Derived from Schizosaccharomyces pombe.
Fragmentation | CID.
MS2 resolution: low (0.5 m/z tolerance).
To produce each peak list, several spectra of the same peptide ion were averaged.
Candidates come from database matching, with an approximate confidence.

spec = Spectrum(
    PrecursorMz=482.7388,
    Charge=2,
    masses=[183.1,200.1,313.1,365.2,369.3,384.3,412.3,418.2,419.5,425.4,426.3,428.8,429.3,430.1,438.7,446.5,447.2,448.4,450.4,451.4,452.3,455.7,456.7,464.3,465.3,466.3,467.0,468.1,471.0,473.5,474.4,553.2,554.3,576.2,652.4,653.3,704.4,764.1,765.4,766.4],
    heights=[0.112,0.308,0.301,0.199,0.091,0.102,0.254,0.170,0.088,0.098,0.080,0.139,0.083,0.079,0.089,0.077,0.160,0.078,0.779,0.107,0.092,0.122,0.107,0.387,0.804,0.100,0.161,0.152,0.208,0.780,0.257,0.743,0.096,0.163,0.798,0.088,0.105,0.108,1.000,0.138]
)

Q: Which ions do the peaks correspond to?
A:
765.4  y6
465.3  b5-18
652.4  y5
473.5  parent-18^2+
553.2  y4
200.1  b2
313.1  b3
412.3  b4
447.2  y7^2+
766.4  y6 13C
183.1  b2-17
384.3  a4
554.3  y4 13C
653.3  y5 13C

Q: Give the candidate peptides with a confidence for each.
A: AQLVAM[+15.9949]C[+57.0215]R
P(correct): 99%

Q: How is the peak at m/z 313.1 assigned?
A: m/z 313.1 corresponds to b3, i.e. the first 3 residues (AQL), charge 1+.

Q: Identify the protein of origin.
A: LETM1 domain-containing protein mdm28, mitochondrial (mdm28, O13920), residues 276 to 283.

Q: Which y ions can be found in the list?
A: y4, y5, y6 and y7.